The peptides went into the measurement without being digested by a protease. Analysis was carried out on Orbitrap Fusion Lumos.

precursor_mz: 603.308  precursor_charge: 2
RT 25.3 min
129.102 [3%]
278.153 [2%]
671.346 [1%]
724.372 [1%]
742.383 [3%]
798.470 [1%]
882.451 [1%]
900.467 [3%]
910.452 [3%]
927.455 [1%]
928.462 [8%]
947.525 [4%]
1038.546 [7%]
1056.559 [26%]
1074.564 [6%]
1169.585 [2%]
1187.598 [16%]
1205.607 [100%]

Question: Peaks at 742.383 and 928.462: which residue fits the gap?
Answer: The spacing comes out at 186.079. That corresponds to tryptophan (W), residue mass 186.079.

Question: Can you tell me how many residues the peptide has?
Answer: 9 residues.

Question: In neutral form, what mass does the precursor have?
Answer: 1204.601 Da, obtained as 2 × (m/z − 1.00728).

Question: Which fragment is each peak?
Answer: y2 +KM (278.153); y7 (947.525); b5 (671.346); b6 +A (742.383); b7 +W (928.462); b8 +K (1056.559); b6-H2O (724.372); b7-H2O (910.452); b8-H2O (1038.546); a7 (900.467); prec (1205.607)

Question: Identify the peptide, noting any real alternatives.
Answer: EEQRKAWKM (confidence 99%)

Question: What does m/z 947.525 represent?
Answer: m/z 947.525 is identified as y7, representing the last 7 residues (QRKAWKM), charge 1+.

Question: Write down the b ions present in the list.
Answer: b5, b6, b7 and b8.

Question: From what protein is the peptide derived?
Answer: Ubiquitin carboxyl-terminal hydrolase 22 (USP22, Q9UPT9), residues 130 to 138.

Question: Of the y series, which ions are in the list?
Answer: y2 and y7.